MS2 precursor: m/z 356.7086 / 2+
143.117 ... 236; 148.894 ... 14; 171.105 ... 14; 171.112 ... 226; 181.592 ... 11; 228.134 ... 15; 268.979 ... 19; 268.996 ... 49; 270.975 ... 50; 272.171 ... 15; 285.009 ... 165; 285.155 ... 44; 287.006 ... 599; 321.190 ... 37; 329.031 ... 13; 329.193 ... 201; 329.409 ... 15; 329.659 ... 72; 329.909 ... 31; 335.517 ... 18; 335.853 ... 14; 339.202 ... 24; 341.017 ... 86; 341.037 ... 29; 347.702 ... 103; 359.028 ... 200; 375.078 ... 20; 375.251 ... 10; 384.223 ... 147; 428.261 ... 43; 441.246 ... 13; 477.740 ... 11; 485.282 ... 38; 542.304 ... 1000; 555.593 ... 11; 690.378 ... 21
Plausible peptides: {"AVGGVGPR": "secure"}
Formula: C30H53N11O9
Theoretical neutral mass: 711.4028 Da
Precursor mass error: -0.2 ppm
Cleavages seen: 6 of 7
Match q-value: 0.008
Source protein: Small ribosomal subunit protein uS11 (rps11p, A0A060HQE8)
Protein positions: 83-90
Precursor neutral mass: 711.403 Da
Marked peaks: 143.117: a2+ | 171.112: b2+ | 228.134: b3+ | 272.171: y2+ | 285.155: b4+ | 321.190: y7++ | 329.193: y3+ | 347.702: precursor-H2O++ | 384.223: b5+ | 428.261: y4+ | 441.246: b6+ | 485.282: y5+ | 542.304: y6+

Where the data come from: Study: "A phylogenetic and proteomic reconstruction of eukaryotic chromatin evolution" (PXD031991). The sample: organism: Acanthamoeba castellanii; extract: acid-extracted histones. Digestion was done with trypsin. Mass spectrometer Orbitrap Fusion Lumos, fragmentation CID.